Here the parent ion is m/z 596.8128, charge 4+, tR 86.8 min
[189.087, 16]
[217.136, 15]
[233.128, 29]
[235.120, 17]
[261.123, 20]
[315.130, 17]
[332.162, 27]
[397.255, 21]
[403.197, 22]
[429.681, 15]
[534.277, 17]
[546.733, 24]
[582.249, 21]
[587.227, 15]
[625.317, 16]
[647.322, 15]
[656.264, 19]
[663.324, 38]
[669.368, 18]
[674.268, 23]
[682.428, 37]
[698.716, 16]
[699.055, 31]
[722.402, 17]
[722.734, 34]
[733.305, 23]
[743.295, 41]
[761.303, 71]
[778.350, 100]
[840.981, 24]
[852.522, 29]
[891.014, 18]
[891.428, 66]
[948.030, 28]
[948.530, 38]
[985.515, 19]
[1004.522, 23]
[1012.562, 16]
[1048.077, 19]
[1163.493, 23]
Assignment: STQVPHFLLEDLLLDECGARK
Reliability: very likely, 90%
Competing matches: none in contention
Mods: none
Chemical formula: C105H170N28O33S
Calculated monoisotopic mass: 2383.2206 Da
Explained intensity: 28%
Backbone bonds with an ion: 6 of 20
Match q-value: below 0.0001
Order not shown by the fragments: S1-T2, Q3-L12, C17-K21
What each peak is:
ion	m/z
b2	189.087
y6^2	332.162
y5	534.277
b11-H2O^2	625.317
y6	663.324
y7	778.350
y8	891.428
y9	1004.522

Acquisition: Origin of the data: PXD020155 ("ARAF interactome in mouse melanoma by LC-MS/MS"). The sample was prepared from Mus musculus. Protease: trypsin. Fragmentation by HCD; spectra measured on Q Exactive HF-X.